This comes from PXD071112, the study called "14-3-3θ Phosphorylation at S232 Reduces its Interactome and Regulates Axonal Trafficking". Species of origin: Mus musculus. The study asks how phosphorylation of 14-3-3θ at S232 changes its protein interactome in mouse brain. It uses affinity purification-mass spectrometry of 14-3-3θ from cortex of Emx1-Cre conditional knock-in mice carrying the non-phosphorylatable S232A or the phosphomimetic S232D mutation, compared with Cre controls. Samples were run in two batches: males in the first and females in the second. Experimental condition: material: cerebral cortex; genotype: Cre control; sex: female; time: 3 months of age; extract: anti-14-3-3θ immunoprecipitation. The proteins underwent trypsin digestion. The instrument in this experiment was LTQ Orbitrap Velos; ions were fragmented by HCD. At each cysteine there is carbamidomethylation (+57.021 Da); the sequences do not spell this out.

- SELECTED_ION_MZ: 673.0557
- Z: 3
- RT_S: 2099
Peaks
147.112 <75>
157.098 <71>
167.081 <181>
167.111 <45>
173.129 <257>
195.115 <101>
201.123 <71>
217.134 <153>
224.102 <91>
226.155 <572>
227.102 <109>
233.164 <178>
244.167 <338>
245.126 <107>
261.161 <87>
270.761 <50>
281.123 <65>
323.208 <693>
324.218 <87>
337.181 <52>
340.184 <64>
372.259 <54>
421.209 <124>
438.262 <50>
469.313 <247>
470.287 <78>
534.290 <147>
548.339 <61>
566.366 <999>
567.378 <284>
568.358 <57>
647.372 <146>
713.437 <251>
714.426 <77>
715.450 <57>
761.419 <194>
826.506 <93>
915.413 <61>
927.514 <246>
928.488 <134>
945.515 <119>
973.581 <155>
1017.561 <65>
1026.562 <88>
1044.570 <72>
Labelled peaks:
* 566.37 = y5
* 323.21 = internal-PPK
* 226.16 = y2-H2O
* 244.17 = y2
* 713.44 = y6
* 469.31 = y4
* 927.51 = b18-NH3 2+
* 761.42 = b8
* 233.16 = internal-FI-CO
* 973.58 = y8
* 217.13 = internal-FP-CO
* 534.29 = b5
* 647.37 = b6
* 421.21 = b4
* 945.52 = b10
* 227.10 = internal-PE
* 245.13 = internal-FP
* 195.12 = b2
* 826.51 = y7
* 1026.56 = b11-H2O
* 261.16 = internal-FI
* 147.11 = y1
* 1044.57 = b11
* 340.18 = internal-PEL
* 372.26 = y3
ID: PPPELLGGPSVFIFPPKPK (confidence 99%)
Molecular formula: C100H153N21O23 | Monoisotopic mass: 2016.1448 Da | Precursor error: +0.2 ppm | Bonds covered: 14 of 18 | Specificity: one end was not made by the enzyme